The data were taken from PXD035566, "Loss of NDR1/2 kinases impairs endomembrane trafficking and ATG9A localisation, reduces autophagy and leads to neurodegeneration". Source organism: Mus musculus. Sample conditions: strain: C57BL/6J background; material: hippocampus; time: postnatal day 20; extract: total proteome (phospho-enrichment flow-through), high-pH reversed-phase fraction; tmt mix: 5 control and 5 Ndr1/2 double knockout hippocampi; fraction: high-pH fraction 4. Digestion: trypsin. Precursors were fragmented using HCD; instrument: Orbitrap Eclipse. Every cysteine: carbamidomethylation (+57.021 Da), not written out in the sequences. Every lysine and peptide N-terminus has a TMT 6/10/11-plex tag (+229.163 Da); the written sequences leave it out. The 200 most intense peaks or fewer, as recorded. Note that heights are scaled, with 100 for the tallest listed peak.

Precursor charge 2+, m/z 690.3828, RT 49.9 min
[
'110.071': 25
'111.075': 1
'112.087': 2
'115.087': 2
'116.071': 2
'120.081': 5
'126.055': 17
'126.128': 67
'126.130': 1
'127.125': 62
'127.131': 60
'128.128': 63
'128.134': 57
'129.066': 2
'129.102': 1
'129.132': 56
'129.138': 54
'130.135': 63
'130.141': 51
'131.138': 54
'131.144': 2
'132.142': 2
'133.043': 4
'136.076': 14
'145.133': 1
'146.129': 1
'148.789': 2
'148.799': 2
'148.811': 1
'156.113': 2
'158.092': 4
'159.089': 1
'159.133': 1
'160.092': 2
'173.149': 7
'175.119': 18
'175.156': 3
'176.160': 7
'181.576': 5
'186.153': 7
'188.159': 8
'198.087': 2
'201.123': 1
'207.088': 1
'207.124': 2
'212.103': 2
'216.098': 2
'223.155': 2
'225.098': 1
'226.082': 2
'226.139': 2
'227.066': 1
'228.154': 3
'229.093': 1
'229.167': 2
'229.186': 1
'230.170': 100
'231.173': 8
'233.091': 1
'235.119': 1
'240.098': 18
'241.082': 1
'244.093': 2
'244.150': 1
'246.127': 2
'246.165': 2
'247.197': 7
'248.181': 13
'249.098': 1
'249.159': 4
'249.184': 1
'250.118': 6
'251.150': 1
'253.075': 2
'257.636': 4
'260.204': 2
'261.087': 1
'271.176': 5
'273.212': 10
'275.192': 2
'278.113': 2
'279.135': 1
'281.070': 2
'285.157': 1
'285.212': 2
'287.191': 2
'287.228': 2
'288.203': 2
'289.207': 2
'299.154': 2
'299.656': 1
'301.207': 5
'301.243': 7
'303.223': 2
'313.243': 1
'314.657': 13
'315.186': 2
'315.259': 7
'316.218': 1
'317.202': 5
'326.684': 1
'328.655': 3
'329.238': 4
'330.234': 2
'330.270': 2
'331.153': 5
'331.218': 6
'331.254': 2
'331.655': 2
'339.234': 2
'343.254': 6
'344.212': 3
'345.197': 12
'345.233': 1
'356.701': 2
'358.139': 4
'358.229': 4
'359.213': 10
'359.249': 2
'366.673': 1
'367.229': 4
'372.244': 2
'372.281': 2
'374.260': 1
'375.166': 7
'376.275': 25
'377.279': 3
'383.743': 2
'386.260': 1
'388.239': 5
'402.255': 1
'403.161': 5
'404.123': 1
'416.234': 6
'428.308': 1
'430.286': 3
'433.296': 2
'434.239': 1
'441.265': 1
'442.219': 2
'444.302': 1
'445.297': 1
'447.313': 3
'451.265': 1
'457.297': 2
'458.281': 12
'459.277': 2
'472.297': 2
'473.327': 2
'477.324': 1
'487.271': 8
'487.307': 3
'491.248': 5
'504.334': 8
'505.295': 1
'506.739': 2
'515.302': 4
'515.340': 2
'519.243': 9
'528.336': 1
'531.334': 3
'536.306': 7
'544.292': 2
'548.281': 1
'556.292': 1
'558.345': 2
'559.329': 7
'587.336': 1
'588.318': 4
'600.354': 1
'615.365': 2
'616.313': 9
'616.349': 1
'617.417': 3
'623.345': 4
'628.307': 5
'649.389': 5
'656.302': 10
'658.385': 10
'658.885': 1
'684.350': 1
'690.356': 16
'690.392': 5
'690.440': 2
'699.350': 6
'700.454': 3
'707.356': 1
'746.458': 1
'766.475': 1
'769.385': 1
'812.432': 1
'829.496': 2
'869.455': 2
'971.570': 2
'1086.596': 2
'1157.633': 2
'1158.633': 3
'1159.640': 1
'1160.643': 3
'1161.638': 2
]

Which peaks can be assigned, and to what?
y1 +K (376.275), y2 +A (447.313), y3 +G (504.334), y4 +L (617.417), b1 +D (345.197), b2 +A (416.234), b3 +A (487.271), b4 +E (616.313), y1-NH3 (359.249), y2-NH3 (430.286), y3-NH3 (487.307), y5-CH4SO (700.454), y6-CH4SO (829.496), y8-CH4SO (971.570), b5-CH4SO (699.350), b6-CH4SO (812.432), b7-CH4SO (869.455), a1 (317.202), a2 (388.239), a3 (459.277), a4 (588.318), p-CH4SO 2+ (658.385), tag ion (230.170), reporter ion (126.128), reporter ion (126.130), reporter ion (127.125), reporter ion (127.131), reporter ion (128.128), reporter ion (128.134), reporter ion (129.132), reporter ion (129.138), reporter ion (130.135), reporter ion (130.141), reporter ion (131.138), reporter ion (131.144), reporter ion isotope (132.142), tag ion isotope (231.173), y1 isotope (377.279), p-CH4SO 2+ isotope (658.885)

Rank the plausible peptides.
DAAEM[Oxidation]LGAK 99%